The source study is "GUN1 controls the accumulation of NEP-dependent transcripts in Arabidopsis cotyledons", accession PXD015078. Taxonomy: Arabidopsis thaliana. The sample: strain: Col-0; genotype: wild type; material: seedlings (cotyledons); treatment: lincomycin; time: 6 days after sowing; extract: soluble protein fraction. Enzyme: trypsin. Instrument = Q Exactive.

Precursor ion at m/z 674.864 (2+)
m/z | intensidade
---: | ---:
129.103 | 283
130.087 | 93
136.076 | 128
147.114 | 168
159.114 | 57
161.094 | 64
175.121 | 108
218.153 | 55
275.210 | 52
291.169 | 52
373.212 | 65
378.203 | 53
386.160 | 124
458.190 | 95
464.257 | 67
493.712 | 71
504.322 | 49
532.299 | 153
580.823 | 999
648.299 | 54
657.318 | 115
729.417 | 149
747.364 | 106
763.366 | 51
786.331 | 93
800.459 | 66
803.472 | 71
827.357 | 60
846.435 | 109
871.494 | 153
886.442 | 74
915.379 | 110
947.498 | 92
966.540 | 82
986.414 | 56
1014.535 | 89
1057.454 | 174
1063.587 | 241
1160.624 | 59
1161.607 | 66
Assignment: TSPPYGLETQKK
Reliability: almost certain
Modifications: none
Formula: C60H97N15O20
Fragment ions:
  129.103 y1-18
  130.087 y1-17
  136.076 Imm-Y
  147.114 y1
  161.094 a2
  275.210 y2
  504.322 y4
  532.299 y9^2+
  580.823 y10^2+
  729.417 y6-17
  803.472 y7
  966.540 y8
  1063.587 y9
  1160.624 y10